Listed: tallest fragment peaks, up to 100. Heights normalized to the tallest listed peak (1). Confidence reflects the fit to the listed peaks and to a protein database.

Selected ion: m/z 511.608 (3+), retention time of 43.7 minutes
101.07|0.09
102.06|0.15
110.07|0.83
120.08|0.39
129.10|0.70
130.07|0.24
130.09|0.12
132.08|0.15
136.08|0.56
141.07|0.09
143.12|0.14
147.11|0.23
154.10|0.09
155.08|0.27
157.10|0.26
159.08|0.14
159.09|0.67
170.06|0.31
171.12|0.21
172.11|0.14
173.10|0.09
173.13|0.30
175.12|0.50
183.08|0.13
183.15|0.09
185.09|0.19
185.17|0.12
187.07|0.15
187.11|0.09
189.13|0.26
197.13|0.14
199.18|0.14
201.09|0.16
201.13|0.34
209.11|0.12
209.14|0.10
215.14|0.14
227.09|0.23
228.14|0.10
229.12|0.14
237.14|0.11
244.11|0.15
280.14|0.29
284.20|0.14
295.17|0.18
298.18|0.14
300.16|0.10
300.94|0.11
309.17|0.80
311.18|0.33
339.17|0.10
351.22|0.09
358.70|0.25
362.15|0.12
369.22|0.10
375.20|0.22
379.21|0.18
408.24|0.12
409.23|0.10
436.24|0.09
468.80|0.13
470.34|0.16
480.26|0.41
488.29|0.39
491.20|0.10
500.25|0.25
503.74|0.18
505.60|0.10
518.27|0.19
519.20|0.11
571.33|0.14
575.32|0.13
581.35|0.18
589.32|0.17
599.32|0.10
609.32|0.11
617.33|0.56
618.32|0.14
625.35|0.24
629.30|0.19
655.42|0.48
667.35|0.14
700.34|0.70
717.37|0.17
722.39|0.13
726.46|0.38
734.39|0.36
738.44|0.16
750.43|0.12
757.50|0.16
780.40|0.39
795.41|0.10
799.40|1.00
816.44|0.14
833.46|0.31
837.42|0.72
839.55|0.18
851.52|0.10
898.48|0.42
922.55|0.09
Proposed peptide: QAGVAAHVVAEIN(-17.03)DR
Estimated confidence: 70%
Next best: n/a
What each peak is:
| m/z | ion |
|---|---|
| 101.07 | a1 |
| 102.06 | imm E |
| 110.07 | imm H |
| 172.11 | a2 |
| 175.12 | y1 |
| 183.08 | b2-NH3 |
| 228.14 | internal-AGV |
| 280.14 | internal-AAH |
| 300.16 | internal-VAE |
| 309.17 | b7-H2O++ |
| 339.17 | b4-NH3 |
| 358.70 | b8-H2O++ |
| 379.21 | internal-VAAH |
| 408.24 | b9-H2O++ |
| 409.23 | b5-H2O |
| 480.26 | b6-H2O |
| 500.25 | y4 |
| 505.60 | precursor-H2O+++ |
| 518.27 | y9++ |
| 589.32 | y11++ |
| 617.33 | b7-H2O |
| 618.32 | b7-NH3 |
| 629.30 | y5 |
| 667.35 | y13++ |
| 700.34 | y6 |
| 717.37 | b8-NH3 |
| 799.40 | y7 |
| 816.44 | b9-NH3 |
| 833.46 | b9 |
| 898.48 | y8 |

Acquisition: Experimental condition: material: bacterial cells; medium: meat simulation medium; time: exponential growth phase. Digestion was done with trypsin. Peptides were fragmented with HCD and the spectra were recorded on Q Exactive HF-X.